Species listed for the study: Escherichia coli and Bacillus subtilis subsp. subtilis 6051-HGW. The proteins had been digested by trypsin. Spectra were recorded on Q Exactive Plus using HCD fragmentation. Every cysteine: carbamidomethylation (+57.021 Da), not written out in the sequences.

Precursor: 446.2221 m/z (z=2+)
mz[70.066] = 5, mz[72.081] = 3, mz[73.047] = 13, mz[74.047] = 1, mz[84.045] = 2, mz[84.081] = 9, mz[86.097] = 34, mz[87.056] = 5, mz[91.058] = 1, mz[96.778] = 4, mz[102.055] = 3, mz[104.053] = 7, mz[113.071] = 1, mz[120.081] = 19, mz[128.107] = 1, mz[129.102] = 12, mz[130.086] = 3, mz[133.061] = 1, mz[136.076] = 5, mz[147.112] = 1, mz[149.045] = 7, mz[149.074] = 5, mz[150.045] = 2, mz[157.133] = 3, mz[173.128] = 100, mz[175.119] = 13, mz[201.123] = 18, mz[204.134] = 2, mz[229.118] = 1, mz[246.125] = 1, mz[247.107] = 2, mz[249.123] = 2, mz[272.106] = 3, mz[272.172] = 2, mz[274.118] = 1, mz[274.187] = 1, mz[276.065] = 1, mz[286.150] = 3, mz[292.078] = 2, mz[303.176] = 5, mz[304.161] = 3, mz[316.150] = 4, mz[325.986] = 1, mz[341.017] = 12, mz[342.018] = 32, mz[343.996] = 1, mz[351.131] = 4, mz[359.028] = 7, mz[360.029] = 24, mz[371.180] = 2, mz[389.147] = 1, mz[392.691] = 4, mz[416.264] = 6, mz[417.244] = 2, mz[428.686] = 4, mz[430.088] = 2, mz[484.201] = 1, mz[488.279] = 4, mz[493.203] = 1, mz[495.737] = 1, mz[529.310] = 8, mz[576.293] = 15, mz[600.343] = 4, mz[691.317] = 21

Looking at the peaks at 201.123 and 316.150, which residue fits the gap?
Delta = 115.027; match: aspartate (D) (residue mass 115.027).

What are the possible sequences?
* SLDCLQR | 0.99

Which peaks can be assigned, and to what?
173.128 (a2), 86.097 (imm(L/I)), 691.317 (y5), 201.123 (b2), 576.293 (y4), 175.119 (y1), 416.264 (y3), 303.176 (y2), 316.150 (b3), 286.150 (y2-NH3), 84.045 (imm(Q-NH3)), 229.118 (internal LD), 276.065 (internal DC), 389.147 (internal LDC)

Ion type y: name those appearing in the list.
y1, y2, y3, y4 and y5.